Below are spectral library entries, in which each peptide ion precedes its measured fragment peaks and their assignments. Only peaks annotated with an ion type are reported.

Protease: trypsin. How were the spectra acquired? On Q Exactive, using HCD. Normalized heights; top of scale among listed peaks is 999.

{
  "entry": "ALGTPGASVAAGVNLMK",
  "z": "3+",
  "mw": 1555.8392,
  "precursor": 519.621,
  "ions": [[129.102, 246, "y(1)-H2O"], [130.086, 129, "y(1)-NH3"], [147.113, 197, "y(1)"], [157.133, 999, "a(2)"], [185.128, 482, "b(2)"], [200.103, 117, "internal AAG"], [214.154, 70, "a(3)"], [226.119, 202, "internal PGA"], [228.133, 115, "internal AGV"], [242.149, 185, "b(3)"], [271.140, 120, "internal GVN"], [278.153, 155, "y(2)"], [313.151, 158, "internal GTPG"], [325.187, 74, "b(4)-H2O"], [343.199, 106, "b(4)"], [483.257, 89, "internal PGASVA"], [505.281, 265, "y(4)"], [550.295, 87, "b(7)-H2O"], [598.824, 67, "y(13)-H2O++"], [604.351, 112, "y(5)"], [607.831, 334, "y(13)++"], [637.332, 369, "b(8)-H2O"], [655.338, 140, "b(8)"], [658.357, 74, "y(14)++"], [661.369, 787, "y(6)"], [732.406, 627, "y(7)"], [736.400, 203, "b(9)-H2O"], [754.400, 74, "b(9)"], [803.443, 733, "y(8)"], [902.513, 70, "y(9)"], [989.542, 88, "y(10)"], [1117.596, 69, "y(12)"]]
}
Posterior probability: 99%